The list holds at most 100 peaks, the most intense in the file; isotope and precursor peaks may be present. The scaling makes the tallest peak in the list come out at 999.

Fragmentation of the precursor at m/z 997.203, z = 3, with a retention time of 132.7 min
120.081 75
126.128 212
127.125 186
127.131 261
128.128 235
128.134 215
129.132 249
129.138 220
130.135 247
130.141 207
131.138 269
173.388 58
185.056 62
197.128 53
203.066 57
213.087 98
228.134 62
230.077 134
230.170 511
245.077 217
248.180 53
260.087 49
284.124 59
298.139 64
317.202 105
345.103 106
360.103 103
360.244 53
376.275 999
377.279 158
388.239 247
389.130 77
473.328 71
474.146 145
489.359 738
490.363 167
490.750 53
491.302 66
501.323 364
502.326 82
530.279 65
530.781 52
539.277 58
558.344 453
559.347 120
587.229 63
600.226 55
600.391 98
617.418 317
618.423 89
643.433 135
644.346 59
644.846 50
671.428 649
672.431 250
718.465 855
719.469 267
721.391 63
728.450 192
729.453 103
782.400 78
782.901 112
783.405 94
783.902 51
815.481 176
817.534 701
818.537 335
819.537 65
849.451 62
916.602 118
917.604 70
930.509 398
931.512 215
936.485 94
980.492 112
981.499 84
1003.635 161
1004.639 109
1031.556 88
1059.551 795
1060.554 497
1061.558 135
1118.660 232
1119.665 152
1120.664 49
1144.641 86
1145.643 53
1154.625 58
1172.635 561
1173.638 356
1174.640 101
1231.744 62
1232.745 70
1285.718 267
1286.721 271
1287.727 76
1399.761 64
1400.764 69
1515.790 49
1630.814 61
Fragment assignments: y1 +K[TMT6plex] = 376.275 | y2 +L = 489.359 | y3 +Q = 617.418 | y4 +T = 718.465 | y5 +V = 817.534 | y6 +V = 916.602 | y7 +S = 1003.635 | y8 +D = 1118.660 | y9 +I = 1231.744 | b1 +[TMT6plex]-S = 317.202 | b2 +A = 388.239 | b3 +L = 501.323 | b4 +G = 558.344 | b5 +I = 671.428 | b6 +G = 728.450 | b7 +S = 815.481 | b8 +D = 930.509 | b9 +E = 1059.551 | b10 +L = 1172.635 | b11 +L = 1285.718 | b12 +N = 1399.761 | y3-NH3 = 600.391 | b10-H2O = 1154.625 | a2 = 360.244 | a3 = 473.328 | a5 = 643.433 | a9 = 1031.556 | a10 = 1144.641 | internal SD-H2O = 185.056 | internal SD = 203.066 | internal LN = 228.134 | internal ND = 230.077 | internal DE = 245.077 | internal GSD = 260.087 | internal NDD = 345.103 | internal DDE = 360.103 | internal GSDE = 389.130 | internal NDDE = 474.146 | cleaved tag = 230.170 | reporter ion = 126.128 | reporter ion = 127.125 | reporter ion = 127.131 | reporter ion = 128.128 | reporter ion = 128.134 | reporter ion = 129.132 | reporter ion = 129.138 | reporter ion = 130.135 | reporter ion = 130.141 | reporter ion = 131.138 | y1 M+1 = 377.279 | y2 M+1 = 490.363 | b3 M+1 = 502.326 | b4 M+1 = 559.347 | y3 M+1 = 618.423 | b5 M+1 = 672.431 | y4 M+1 = 719.469 | b6 M+1 = 729.453 | y5 M+1 = 818.537 | y5 M+2 = 819.537 | y6 M+1 = 917.604 | b8 M+1 = 931.512 | y7 M+1 = 1004.639 | b9 M+1 = 1060.554 | b9 M+2 = 1061.558 | y8 M+1 = 1119.665 | y8 M+2 = 1120.664 | a10 M+1 = 1145.643 | b10 M+1 = 1173.638 | b10 M+2 = 1174.640 | y9 M+1 = 1232.745 | b11 M+1 = 1286.721 | b11 M+2 = 1287.727 | b12 M+1 = 1400.764
Candidate: [TMT6plex]-SALGIGSDELLNDDEIDSVVTQLK[TMT6plex]
P(correct): 99%
Source protein: Gelsolin (Gel, Q07171); Residues: 418-441; Protein's organism: Drosophila melanogaster; Observed mass: 2988.587 Da

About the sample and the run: Sample from Drosophila melanogaster. Recorded for this sample: run type: fraction series; strain: w1118; material: thorax (skeletal muscle), male; mixed conditions: age 1 week and 8 weeks; fraction: 12. Proteins were cut into peptides with trypsin. Note that the data were acquired on Orbitrap Fusion with HCD fragmentation.